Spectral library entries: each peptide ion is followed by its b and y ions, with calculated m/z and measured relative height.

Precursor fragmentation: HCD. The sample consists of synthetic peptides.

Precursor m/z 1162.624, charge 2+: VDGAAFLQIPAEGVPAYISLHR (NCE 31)
175.119 5 y1
272.124 2 b3
312.178 3 y2
343.161 2 b4
414.198 6 b5
512.294 6 y4
561.267 6 b6
674.351 7 b7
802.409 13 b8
915.493 4 b9
956.531 20 y8
1112.621 10 y10
1241.664 3 y11
1312.701 2 y12
1409.754 100 y13
1522.838 11 y14
1650.896 7 y15
1763.980 4 y16

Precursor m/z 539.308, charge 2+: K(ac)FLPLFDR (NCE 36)
175.119 21 y1
318.181 37 b2
324.179 7 y5^2
431.265 15 b3
437.214 6 y3
550.298 6 y4
647.351 100 y5
760.435 43 y6
907.504 17 y7

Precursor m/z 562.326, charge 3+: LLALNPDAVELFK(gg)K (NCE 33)
147.113 34 y1
227.175 73 b2
298.213 44 b3
389.251 47 y2
525.340 29 b5
536.319 76 y3
580.819 53 y9^2
637.841 15 y10^2
649.403 63 y4
737.419 10 b7
778.446 100 y5
786.443 9 y13^2
808.456 29 b8
877.514 35 y6
948.551 30 y7
1063.578 9 y8
1160.631 54 y9
1274.674 8 y10

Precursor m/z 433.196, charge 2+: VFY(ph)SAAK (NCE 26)
147.113 6 y1
218.150 5 y2
247.144 9 b2
289.187 3 y3
376.219 9 y4
383.662 17 y6^2
490.174 3 b3
619.249 80 y5
766.317 100 y6